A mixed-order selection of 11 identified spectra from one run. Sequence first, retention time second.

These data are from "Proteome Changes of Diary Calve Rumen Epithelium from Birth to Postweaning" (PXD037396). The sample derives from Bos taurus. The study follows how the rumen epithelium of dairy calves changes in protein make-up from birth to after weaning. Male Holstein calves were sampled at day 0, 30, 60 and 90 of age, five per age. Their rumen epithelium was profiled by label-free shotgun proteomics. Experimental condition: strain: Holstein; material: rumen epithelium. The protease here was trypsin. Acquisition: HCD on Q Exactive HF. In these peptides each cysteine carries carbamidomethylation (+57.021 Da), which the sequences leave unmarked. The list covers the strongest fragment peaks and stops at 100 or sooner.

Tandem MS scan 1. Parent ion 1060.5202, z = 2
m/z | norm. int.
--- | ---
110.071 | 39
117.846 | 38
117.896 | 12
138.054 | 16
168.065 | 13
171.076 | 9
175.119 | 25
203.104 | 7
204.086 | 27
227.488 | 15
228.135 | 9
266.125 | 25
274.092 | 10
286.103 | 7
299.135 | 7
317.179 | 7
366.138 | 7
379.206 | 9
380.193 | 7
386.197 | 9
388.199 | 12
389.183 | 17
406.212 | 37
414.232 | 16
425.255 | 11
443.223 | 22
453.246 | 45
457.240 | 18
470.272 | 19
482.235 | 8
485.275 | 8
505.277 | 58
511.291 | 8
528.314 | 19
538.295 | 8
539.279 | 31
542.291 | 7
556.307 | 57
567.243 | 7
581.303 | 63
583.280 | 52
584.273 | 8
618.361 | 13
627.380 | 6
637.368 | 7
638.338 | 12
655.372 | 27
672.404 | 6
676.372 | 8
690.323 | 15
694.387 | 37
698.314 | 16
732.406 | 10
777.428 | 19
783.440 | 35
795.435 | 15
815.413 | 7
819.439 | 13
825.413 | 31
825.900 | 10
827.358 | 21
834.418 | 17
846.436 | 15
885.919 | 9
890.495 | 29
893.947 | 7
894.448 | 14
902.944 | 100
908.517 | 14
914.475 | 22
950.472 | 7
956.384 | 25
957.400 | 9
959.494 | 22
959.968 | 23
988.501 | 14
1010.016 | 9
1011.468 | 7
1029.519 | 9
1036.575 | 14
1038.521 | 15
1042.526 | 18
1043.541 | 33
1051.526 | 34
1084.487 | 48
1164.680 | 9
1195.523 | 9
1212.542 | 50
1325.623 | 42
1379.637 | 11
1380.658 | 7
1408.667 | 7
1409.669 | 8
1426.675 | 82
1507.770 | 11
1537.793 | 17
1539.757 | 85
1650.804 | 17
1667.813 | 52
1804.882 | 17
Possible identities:
1) TTIHQLTLQKEEDTSGYR: fairly high, 90%
Marked peaks: immonium H (110.07); y1 (175.12); b2 (203.10); internal HQ (266.13); internal IHQ (379.21); b4 (453.25); y4 (482.24); b5 (581.30); y5 (583.28); b6-H2O (676.37); b6 (694.39); y6 (698.31); b7-H2O (777.43); b7 (795.44); y14-H2O^2+ (825.41); y14-NH3^2+ (825.90); y7 (827.36); y14^2+ (834.42); b8-H2O (890.50); y15-H2O^2+ (893.95); y15-NH3^2+ (894.45); y15^2+ (902.94); b8 (908.52); y16-H2O^2+ (950.47); y8 (956.38); y16^2+ (959.49); y17^2+ (1010.02); b9 (1036.58); p-H2O^2+ (1051.53); y9 (1084.49); b10 (1164.68); y10-NH3 (1195.52); y10 (1212.54); y11 (1325.62); y12-H2O (1408.67); y12-NH3 (1409.67); y12 (1426.68); b13 (1537.79); y13 (1539.76); y14-NH3 (1650.80); y14 (1667.81); y15 (1804.88)
Eluted at 22.5 min

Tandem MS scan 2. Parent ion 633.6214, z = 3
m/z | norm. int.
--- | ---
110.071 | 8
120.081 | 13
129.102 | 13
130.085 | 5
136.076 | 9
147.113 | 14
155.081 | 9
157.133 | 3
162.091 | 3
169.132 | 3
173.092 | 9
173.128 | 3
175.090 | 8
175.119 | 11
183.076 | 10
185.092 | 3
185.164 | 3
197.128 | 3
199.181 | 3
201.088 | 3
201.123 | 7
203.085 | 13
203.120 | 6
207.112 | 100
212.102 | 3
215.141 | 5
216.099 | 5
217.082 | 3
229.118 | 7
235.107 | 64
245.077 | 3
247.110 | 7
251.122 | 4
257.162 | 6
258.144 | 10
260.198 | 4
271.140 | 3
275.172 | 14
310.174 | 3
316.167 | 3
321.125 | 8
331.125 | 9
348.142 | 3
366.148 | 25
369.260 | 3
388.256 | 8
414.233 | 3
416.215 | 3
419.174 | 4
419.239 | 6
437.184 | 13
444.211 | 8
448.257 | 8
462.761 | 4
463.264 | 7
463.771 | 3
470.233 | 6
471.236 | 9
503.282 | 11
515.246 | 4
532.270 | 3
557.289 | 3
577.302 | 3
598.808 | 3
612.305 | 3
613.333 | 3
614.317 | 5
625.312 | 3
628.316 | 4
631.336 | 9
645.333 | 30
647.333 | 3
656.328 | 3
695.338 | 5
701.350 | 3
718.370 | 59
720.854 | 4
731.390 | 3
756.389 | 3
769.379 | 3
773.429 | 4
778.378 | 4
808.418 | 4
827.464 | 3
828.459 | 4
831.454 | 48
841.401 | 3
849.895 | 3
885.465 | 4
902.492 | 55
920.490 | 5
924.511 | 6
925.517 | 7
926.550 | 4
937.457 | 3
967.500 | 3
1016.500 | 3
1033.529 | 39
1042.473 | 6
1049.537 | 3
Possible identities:
1) EAGSDENFEFKPEPFR: high, 99%
Marked peaks: immonium F (120.08); a2 (173.09); y1 (175.12); b2-H2O (183.08); b2 (201.09); y3 (419.24); y9^2+ (598.81); y5-NH3 (628.32); y5 (645.33); y6 (773.43); y14^2+ (849.90); y7-H2O (902.49); y7 (920.49); y8 (1049.54)
Eluted at 38.1 min

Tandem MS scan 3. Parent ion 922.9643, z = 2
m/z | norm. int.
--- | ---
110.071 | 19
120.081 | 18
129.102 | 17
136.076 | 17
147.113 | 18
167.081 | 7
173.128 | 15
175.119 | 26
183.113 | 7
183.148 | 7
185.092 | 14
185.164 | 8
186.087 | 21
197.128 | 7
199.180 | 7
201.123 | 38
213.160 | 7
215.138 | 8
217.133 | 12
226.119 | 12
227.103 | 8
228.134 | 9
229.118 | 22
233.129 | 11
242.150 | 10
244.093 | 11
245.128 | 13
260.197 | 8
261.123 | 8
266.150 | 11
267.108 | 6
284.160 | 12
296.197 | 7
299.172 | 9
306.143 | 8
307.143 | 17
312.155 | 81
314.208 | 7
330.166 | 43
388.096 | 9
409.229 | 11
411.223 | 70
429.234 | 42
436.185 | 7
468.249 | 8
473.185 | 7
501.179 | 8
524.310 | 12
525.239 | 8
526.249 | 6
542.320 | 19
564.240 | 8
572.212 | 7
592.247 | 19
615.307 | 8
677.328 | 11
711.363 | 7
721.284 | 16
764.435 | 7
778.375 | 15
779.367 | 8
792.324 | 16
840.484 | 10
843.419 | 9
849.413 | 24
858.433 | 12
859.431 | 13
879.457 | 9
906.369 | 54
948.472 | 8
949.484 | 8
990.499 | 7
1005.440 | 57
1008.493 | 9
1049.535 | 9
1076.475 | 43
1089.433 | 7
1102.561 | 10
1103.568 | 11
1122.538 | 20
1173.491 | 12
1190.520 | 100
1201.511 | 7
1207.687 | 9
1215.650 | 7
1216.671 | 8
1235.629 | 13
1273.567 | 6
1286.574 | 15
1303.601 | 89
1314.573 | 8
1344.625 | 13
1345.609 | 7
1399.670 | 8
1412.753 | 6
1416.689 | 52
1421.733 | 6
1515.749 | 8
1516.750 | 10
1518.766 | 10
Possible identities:
1) DLTVILNAVNAECQER: high, 99%
Marked peaks: y1 (175.12); internal VI-CO (185.16); internal NA (186.09); internal LT-H2O (197.13); a2 (201.12); internal VI (213.16); internal LT (215.14); internal LN (228.13); b2 (229.12); internal LTV-H2O (296.20); internal LNA (299.17); b3-H2O (312.16); internal LTV (314.21); b3 (330.17); b4-H2O (411.22); b4 (429.23); b5-H2O (524.31); b5 (542.32); y4 (592.25); y5 (721.28); y6 (792.32); b8 (840.48); y7 (906.37); y8 (1005.44); y9 (1076.48); y10-NH3 (1173.49); y10 (1190.52); y11-NH3 (1286.57); y11 (1303.60); y12-NH3 (1399.67); y12 (1416.69); y13 (1515.75); y13 iso1 (1516.75)
Eluted at 53.9 min

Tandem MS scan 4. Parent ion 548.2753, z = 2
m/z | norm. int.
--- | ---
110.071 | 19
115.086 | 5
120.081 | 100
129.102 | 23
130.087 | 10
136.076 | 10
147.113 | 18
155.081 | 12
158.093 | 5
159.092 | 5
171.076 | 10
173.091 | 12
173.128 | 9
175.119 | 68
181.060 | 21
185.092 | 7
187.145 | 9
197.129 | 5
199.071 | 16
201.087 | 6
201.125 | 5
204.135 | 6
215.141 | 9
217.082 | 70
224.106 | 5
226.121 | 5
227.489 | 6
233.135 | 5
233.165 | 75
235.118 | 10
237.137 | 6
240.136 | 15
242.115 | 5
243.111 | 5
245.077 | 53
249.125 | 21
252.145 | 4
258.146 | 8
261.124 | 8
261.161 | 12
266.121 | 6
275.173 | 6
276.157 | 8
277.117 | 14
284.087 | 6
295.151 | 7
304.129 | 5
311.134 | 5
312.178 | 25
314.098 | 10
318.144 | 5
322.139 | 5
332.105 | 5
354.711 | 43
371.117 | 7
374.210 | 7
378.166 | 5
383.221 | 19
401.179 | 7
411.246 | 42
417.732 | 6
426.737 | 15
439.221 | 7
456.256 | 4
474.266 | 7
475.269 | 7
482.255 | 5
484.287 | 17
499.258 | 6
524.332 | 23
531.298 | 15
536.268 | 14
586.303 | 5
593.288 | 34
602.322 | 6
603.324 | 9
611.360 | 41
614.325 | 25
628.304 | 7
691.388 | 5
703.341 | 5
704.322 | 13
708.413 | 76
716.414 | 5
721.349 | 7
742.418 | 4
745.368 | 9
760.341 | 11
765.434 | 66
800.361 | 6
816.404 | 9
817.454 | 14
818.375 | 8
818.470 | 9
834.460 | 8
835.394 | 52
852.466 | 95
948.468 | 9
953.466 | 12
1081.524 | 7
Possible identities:
1) FINQGPYEK: high, 99%
Marked peaks: immonium F (120.08); y1-H2O (129.10); y1-NH3 (130.09); immonium Y (136.08); y1 (147.11); a2 (233.17); y2-H2O (258.15); b2 (261.16); y2 (276.16); internal GPY (318.14); y3 (439.22); y4 (536.27); y5 (593.29); y6-H2O (703.34); y6-NH3 (704.32); y6 (721.35); y7-NH3 (818.38); y7 (835.39); y8 (948.47)
Another precursor seems to contribute: FETLQAQAGK (2+, m/z 546.79): y2 (204.14); y3 (275.17); b2 (277.12); b3 (378.17); y5 (474.27); y6 (602.32)
Eluted at 17.5 min

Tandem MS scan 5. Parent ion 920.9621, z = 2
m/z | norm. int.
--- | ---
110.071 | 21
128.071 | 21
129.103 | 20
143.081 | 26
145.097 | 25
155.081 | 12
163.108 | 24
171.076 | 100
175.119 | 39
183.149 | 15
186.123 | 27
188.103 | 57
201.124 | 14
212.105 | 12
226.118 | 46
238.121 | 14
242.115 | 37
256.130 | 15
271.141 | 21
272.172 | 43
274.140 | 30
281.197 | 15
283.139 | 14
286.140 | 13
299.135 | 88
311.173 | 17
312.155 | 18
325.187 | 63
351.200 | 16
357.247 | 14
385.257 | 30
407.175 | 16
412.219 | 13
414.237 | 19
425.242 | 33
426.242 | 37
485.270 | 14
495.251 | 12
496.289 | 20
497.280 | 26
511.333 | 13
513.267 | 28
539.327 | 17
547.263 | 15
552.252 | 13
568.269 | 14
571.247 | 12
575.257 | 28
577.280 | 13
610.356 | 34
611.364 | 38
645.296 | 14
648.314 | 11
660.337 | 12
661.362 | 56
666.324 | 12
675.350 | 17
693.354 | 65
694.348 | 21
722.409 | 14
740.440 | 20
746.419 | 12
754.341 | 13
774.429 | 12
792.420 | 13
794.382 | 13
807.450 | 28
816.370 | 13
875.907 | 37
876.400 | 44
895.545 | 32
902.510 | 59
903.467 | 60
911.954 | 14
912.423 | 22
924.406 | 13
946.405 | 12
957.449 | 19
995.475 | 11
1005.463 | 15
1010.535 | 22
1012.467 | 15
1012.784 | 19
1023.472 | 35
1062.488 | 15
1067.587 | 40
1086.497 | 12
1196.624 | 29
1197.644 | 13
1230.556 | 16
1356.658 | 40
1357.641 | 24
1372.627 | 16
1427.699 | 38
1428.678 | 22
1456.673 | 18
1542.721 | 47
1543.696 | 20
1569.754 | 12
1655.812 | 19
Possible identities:
1) GKLDACEGDSGGPLVIPR: high, 99%
Marked peaks: y1 (175.12); b2 (186.12); internal GGP (212.11); y2 (272.17); b3-H2O (281.20); internal SGGP (299.14); internal GGPL (325.19); y3 (385.26); b4 (414.24); b5 (485.27); y10-NH3^2+ (497.28); b6 (645.30); y9 (895.55); p-H2O^2+ (911.95); b9 (946.41); y11 (1067.59); y12 (1196.62); y13 (1356.66); y14 (1427.70); a15 (1428.68); b15 (1456.67); y15 (1542.72); b16 (1569.75); y16 (1655.81)
Eluted at 31.6 min

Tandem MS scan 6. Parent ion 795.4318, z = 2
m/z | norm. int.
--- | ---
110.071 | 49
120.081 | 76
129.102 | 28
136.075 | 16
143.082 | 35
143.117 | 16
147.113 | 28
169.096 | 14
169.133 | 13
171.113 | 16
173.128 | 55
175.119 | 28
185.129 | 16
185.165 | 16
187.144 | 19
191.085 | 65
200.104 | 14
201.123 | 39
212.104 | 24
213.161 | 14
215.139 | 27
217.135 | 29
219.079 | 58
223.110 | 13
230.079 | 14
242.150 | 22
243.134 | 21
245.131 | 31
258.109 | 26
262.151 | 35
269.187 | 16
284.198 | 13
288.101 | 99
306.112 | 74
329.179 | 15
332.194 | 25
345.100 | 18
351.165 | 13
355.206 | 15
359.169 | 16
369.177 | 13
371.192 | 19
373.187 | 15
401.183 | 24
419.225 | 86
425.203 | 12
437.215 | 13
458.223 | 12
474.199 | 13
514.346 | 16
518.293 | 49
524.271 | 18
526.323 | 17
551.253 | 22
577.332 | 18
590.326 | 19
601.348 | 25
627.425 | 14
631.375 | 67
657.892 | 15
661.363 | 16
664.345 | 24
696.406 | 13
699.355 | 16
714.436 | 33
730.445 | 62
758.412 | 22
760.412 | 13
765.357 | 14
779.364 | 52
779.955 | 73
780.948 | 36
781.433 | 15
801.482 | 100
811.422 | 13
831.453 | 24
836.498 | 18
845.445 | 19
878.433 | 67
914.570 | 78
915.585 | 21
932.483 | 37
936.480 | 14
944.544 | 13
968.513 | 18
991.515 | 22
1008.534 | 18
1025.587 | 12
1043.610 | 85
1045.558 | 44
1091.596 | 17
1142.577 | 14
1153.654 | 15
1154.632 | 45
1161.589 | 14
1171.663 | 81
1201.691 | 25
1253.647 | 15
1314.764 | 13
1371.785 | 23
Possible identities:
1) SMSIQELAVLVSGQK: high, 99%
Marked peaks: y1-H2O (129.10); y1 (147.11); a2 (191.09); b2 (219.08); internal LAV (284.20); b3-H2O (288.10); b3 (306.11); internal SIQ (329.18); y3 (332.19); internal IQE (371.19); b4-H2O (401.18); y4 (419.23); internal SIQE (458.22); y5 (518.29); y11-H2O^2+ (577.33); y6 (631.38); y7 (730.45); y8 (801.48); y9 (914.57); y10 (1043.61); y11-H2O (1153.65); y11 (1171.66); y13 (1371.79)
Eluted at 54.2 min

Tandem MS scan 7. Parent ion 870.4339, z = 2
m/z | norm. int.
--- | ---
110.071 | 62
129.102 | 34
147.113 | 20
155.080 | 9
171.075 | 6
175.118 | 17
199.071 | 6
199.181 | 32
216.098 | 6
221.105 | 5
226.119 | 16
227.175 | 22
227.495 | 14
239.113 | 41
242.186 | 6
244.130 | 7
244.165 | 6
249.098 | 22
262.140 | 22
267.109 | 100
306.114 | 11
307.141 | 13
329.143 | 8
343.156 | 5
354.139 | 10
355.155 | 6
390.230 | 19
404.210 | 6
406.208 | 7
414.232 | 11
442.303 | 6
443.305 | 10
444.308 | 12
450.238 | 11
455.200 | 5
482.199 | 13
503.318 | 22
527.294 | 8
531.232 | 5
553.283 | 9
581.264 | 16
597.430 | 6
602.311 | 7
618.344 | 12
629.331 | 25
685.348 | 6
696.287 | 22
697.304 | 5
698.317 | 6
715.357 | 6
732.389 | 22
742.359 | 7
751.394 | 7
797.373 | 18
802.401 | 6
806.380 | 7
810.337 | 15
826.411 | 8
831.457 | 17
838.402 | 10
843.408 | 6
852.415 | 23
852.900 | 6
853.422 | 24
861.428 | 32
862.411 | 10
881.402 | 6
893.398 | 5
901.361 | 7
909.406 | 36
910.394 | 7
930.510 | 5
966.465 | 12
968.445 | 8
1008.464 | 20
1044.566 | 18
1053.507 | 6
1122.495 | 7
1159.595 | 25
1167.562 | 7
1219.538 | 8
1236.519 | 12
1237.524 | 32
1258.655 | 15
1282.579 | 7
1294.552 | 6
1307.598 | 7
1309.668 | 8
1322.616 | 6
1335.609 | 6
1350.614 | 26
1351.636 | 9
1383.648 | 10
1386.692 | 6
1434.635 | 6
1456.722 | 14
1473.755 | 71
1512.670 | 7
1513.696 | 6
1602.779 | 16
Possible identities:
1) HESQVDNVVNDLKDK: high, 99%
Marked peaks: immonium H (110.07); y1-H2O (129.10); y1 (147.11); internal SQ (216.10); a2 (239.11); internal LK (242.19); y2-H2O (244.13); b2-H2O (249.10); y2 (262.14); b2 (267.11); internal VDN (329.14); b3 (354.14); y3 (390.23); b8^2+ (455.20); b4 (482.20); y4 (503.32); b5 (581.26); y5 (618.34); y12-NH3^2+ (685.35); b6 (696.29); y6-NH3 (715.36); y6 (732.39); b14^2+ (797.37); b7 (810.34); y7 (831.46); p-H2O^2+ (861.43); b8 (909.41); y8 (930.51); b9 (1008.46); y9 (1044.57); y10 (1159.60); b11-H2O (1219.54); b11 (1237.52); y11 (1258.66); b12 (1350.61); y13-NH3 (1456.72); y13 (1473.76); y14 (1602.78)
Eluted at 25.9 min

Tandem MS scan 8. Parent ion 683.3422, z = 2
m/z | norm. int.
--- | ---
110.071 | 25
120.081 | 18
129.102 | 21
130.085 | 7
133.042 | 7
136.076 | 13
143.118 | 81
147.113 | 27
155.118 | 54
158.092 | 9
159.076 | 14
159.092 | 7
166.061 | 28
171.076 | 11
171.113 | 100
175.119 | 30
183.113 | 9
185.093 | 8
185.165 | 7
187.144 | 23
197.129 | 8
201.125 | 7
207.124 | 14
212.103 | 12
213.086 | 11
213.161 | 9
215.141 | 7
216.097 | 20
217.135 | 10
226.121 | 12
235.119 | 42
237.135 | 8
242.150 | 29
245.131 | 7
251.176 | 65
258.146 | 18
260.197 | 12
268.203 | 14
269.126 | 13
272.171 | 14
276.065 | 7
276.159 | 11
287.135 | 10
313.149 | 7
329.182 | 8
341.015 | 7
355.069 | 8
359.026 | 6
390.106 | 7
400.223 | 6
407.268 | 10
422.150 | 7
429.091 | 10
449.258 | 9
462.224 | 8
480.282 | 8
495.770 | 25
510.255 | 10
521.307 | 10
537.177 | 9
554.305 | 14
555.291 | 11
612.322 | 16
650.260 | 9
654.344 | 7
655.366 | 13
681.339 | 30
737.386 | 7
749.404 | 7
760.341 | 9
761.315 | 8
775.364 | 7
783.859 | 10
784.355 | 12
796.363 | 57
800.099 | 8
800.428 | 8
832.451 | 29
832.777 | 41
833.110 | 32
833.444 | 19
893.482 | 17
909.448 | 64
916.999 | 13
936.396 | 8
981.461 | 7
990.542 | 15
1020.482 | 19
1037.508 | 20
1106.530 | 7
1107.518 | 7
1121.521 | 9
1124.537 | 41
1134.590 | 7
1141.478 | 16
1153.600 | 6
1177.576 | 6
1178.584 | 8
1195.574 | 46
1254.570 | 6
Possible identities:
1) AVASQLDCNFLK: high, 99%
Marked peaks: immonium F (120.08); y1-H2O (129.10); y1-NH3 (130.09); immonium C(cam) (133.04); a2 (143.12); y1 (147.11); b2 (171.11); b3 (242.15); internal VAS (258.15); y2 (260.20); internal ASQ-H2O (269.13); internal ASQ (287.14); b4 (329.18); internal DCN (390.11); y3 (407.27); internal CNF (422.15); y8-H2O^2+ (510.26); y4 (521.31); internal DCNF (537.18); y5 (681.34); y6 (796.36); y7 (909.45); y8-NH3 (1020.48); y8 (1037.51); y9-H2O (1106.53); y9-NH3 (1107.52); y9 (1124.54); y10-H2O (1177.58); y10-H2O iso1 (1178.58); y10 (1195.57)
Eluted at 37.6 min

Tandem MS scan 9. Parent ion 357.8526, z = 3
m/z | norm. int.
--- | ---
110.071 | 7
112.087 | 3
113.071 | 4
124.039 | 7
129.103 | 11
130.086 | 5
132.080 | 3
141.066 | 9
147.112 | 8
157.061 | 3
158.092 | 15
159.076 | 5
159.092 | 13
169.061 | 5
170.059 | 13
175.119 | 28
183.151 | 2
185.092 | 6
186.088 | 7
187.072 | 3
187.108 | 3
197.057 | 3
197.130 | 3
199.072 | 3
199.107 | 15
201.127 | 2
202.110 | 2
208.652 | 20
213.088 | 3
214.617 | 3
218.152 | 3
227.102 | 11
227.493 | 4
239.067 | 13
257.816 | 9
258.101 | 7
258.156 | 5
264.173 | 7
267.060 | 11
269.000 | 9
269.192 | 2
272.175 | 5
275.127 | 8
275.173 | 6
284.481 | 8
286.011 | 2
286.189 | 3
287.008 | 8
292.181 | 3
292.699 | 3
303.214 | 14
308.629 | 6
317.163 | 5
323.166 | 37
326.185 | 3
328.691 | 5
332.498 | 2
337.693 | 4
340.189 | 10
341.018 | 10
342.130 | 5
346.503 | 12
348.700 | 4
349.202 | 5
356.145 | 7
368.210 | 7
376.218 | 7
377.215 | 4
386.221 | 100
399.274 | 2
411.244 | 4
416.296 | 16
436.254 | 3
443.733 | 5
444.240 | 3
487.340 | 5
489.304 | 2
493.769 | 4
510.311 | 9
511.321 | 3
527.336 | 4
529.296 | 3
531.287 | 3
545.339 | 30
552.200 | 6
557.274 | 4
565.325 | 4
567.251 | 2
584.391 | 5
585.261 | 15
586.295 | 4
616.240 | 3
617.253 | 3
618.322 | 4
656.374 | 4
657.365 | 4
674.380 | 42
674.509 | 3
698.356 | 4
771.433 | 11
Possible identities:
1) NADPEELKR: high, 99%
Marked peaks: immonium R-NH3 (112.09); a2 (158.09); internal AD-CO (159.08); b2-NH3 (169.06); y1 (175.12); internal DP-CO (185.09); b2 (186.09); internal AD (187.07); internal PE-CO (199.11); y3^2+ (208.65); internal DP (213.09); internal PE (227.10); y6^3+ (257.82); y2-NH3 (286.19); y2 (303.21); y5-H2O^2+ (328.69); y5^2+ (337.69); internal DPE (342.13); internal PEE (356.15); y6-H2O^2+ (377.22); y6^2+ (386.22); y3-NH3 (399.27); y3 (416.30); y7^2+ (443.73); y4-H2O (527.34); y4 (545.34); y5-H2O (656.37); y5 (674.38); y6 (771.43)
Another precursor seems to contribute: SDRPELTGAK (3+, m/z 358.52): y1 (147.11); y3 (275.17); y4 (376.22); y5 (489.30); b5 (585.26)
Eluted at 9.2 min

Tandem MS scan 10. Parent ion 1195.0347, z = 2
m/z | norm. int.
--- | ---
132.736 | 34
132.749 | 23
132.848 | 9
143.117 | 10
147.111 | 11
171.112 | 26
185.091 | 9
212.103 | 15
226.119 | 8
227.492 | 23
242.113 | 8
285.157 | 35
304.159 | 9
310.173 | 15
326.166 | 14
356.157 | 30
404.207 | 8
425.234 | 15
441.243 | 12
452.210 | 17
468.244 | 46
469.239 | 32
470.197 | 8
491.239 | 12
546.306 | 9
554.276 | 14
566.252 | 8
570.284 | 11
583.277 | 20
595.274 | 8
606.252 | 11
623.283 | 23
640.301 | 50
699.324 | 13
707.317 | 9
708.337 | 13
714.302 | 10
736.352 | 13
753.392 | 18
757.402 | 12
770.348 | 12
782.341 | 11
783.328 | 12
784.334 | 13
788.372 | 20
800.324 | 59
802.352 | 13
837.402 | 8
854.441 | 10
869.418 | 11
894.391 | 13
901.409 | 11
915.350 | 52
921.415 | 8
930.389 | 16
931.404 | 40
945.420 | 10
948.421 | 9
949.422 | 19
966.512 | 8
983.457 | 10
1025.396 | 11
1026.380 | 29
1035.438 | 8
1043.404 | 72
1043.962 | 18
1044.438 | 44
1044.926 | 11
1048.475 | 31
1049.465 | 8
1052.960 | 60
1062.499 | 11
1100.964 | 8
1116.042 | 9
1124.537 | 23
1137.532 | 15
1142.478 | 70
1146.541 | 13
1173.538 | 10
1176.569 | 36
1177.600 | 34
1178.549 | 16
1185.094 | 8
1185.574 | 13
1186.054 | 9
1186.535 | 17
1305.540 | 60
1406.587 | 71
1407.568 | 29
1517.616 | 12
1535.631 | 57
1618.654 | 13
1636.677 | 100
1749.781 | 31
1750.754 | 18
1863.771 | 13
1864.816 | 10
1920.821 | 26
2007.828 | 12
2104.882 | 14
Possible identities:
1) VANPSGNLTETYVQDCGDGTYK: high, 99%
Marked peaks: a2 (143.12); y1 (147.11); b2 (171.11); internal PS (185.09); internal NP (212.10); internal PSG (242.11); b3 (285.16); y2 (310.17); internal NPSG (356.16); a5 (441.24); b5-NH3 (452.21); y4 (468.24); b5 (469.24); y5-NH3 (566.25); internal PSGNLT (570.28); y5 (583.28); b7-NH3 (623.28); b7 (640.30); b8-NH3 (736.35); b8 (753.39); y7 (800.32); b9-NH3 (837.40); b9 (854.44); y8 (915.35); y9-H2O (1025.40); y9-NH3 (1026.38); y9 (1043.40); y19-H2O^2+ (1043.96); y19-NH3^2+ (1044.44); y19^2+ (1052.96); y20-H2O^2+ (1100.96); y10 (1142.48); p-NH3^2+ (1186.54); y11 (1305.54); y12 (1406.59); y13-H2O (1517.62); y13 (1535.63); y14-H2O (1618.65); y14 (1636.68); b16 (1749.78); y16 (1863.77); y17 (1920.82); y18 (2007.83); y19 (2104.88)
Eluted at 32.8 min

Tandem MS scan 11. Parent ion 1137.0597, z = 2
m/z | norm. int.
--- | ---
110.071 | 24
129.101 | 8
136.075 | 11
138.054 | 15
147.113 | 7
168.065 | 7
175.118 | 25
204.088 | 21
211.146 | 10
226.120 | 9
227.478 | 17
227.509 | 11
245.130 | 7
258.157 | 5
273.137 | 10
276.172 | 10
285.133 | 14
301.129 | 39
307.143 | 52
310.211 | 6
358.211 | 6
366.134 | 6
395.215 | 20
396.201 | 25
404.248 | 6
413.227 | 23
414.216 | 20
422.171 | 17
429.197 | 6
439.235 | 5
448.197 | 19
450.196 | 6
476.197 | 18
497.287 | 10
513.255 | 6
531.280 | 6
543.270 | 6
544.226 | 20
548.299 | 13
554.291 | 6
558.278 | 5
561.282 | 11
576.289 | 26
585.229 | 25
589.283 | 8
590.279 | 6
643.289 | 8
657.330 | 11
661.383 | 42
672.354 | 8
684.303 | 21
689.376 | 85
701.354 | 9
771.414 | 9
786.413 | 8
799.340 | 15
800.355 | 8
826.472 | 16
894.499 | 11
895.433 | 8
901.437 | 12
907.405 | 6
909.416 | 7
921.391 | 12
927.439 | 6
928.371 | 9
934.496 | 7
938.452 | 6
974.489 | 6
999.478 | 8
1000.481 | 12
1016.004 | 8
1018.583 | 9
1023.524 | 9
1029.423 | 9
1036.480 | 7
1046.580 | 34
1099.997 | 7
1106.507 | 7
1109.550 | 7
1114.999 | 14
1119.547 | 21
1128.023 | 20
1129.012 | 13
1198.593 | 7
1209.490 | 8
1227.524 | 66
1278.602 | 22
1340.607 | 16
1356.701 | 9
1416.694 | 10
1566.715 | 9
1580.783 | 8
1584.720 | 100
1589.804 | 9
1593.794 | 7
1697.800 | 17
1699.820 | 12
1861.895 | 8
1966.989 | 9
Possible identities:
1) KFHYLPFLPTTEDVYDCK: fairly high, 90%
Marked peaks: immonium H (110.07); y1-H2O (129.10); immonium Y (136.08); y1 (147.11); internal LP (211.15); internal PF (245.13); b2-H2O (258.16); internal HY-CO (273.14); b2 (276.17); internal FH (285.13); internal HY (301.13); y2 (307.14); internal LPF (358.21); b3-H2O (395.22); b3-NH3 (396.20); b3 (413.23); internal HYL (414.22); y3 (422.17); internal PTTE (429.20); internal FHY (448.20); internal PTTED (544.23); a4 (548.30); b4-H2O (558.28); internal FHYL (561.28); b4 (576.29); y4 (585.23); internal PTTEDV (643.29); a5 (661.38); b5-NH3 (672.35); y5 (684.30); b5 (689.38); b13-H2O^2+ (786.41); y6 (799.34); y7 (928.37); y16^2+ (999.48); a8 (1018.58); y8 (1029.42); b8 (1046.58); y10-H2O (1209.49); y10 (1227.52); y11 (1340.61); y13-H2O (1566.72); y13 (1584.72); b13 (1589.80); y14 (1697.80); b16 (1966.99)
Eluted at 48.8 min